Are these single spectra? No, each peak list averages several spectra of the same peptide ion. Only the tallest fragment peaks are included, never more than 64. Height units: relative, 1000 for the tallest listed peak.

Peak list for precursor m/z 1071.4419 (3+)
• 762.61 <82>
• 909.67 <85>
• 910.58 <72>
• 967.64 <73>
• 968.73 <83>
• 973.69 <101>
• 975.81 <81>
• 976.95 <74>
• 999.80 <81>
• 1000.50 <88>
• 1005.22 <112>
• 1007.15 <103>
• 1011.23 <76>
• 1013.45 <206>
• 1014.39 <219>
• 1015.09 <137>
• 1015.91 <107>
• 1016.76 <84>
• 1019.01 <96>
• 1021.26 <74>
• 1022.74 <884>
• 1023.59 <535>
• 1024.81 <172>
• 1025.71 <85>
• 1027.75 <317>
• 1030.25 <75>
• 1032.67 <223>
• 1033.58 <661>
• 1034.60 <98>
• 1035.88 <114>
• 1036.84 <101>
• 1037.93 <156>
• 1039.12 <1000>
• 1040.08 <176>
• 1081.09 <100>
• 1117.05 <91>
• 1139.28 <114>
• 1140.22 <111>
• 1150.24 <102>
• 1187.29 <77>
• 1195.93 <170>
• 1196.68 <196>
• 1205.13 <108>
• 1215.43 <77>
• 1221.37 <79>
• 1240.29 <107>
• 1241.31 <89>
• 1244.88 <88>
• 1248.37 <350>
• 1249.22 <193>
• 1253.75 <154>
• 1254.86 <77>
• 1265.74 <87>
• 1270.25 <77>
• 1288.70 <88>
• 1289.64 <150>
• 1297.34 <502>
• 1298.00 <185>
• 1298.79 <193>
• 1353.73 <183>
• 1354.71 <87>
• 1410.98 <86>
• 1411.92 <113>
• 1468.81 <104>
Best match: YNNDISDNNDNNS(+79.97)ENEEKQYNINMLK
Est. probability: 75%
Other candidates: YNNDISDNNDNNSENEEKQY(+79.97)NINMLK (confidence 20%)
Same sequence; the site is what is uncertain.
Interpreted peaks (top candidate): 762.61 -> y12^2 | 967.64 -> y15^2 | 1139.28 -> y18^2 | 1195.93 -> y19^2 | 1253.75 -> y20^2 | 1297.34 -> y21^2 | 1353.73 -> y22^2 | 1298.00 -> b21^2 | 1411.92 -> b23^2 | 1248.37 -> y21-98^2 | 1039.12 -> precursor-98^3

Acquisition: Sample species: Plasmodium falciparum. Precursor fragmentation: CID. MS2 resolution: low (0.5 m/z tolerance).